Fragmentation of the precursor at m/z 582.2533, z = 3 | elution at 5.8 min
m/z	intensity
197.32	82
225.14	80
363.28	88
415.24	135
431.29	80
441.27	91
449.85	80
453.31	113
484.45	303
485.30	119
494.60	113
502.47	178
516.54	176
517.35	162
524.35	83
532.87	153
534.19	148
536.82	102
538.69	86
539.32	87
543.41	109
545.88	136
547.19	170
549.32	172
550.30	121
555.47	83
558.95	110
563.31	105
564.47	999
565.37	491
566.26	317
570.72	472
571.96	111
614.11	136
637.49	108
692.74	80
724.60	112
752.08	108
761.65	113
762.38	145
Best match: SHHSHSSSSSSSASTSGK
Est. probability: 0.90
PTMs: none | Chemical formula: C66H105N25O31 | Theoretical neutral mass: 1743.7408 Da | Backbone bonds with an ion: 4 of 17 | Taxon: Homo sapiens | Measured neutral mass: 1743.738 Da | Order not fixed by the main ion series: S1-H2, H3-S6, S12-K18
Assignments: 225.14 (b2), 449.85 (y10++), 484.45 (y11-H2O++), 536.82 (y12++), 545.88 (b11-H2O++), 637.49 (y7)

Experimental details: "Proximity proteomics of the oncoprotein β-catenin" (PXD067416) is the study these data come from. organism=Homo sapiens. The sample: strain: HEK293T; material: cells, streptavidin pull-down of biotinylated proteins; treatment: biotin; dose: 50 µM biotin; time: 18 h biotin labelling; medium: DMEM with 10% fetal bovine serum. enzyme=trypsin. The fragmentation method was CID, and the measurements were made on LTQ Orbitrap Velos. The fragment scans are low resolution (about ±0.5 m/z).